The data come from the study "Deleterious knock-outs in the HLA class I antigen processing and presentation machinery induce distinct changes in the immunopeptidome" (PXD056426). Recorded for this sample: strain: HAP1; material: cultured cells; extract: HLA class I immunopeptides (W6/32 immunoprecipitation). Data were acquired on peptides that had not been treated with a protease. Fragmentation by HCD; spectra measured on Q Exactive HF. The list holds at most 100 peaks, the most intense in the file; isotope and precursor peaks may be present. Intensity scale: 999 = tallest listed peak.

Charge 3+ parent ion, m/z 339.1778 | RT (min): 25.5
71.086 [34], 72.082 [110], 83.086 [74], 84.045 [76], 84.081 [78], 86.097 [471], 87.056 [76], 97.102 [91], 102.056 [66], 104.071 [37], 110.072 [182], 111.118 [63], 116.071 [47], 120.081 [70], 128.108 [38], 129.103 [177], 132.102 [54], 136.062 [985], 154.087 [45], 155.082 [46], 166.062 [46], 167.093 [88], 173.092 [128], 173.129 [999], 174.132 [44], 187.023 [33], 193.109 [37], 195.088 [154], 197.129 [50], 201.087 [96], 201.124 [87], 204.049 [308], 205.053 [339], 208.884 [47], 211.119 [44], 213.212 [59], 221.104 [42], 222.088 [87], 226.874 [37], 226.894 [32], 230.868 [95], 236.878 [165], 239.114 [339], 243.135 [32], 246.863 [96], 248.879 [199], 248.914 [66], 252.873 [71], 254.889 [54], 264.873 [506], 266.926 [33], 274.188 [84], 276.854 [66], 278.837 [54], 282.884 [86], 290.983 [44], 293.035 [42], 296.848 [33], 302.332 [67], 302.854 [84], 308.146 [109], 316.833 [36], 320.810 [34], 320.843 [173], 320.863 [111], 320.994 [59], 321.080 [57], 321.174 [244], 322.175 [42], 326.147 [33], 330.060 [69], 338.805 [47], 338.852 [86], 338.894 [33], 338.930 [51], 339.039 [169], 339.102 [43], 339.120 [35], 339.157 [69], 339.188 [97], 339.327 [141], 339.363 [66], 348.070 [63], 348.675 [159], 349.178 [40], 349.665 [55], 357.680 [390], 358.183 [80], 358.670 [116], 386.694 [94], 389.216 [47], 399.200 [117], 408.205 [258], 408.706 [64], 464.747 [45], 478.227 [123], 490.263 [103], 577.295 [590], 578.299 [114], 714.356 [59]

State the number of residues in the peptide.
Number of residues: 9.

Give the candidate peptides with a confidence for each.
SLTHSTDRV [confident]

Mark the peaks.
72.082	imm. V
86.097	imm. L/I
110.072	imm. H
173.129	a2
174.132	a2 isotope
201.124	b2
274.188	y2
326.147	internal THS
348.675	y6-H2O^2+
349.178	y6-H2O^2+ isotope
357.680	y6^2+
358.183	y6^2+ isotope
389.216	y3
399.200	y7-H2O^2+
408.205	y7^2+
408.706	y7^2+ isotope
464.747	y8^2+
490.263	y4
577.295	y5
578.299	y5 isotope
714.356	y6

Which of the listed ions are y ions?
y2, y3, y4, y5, y6, y7 and y8.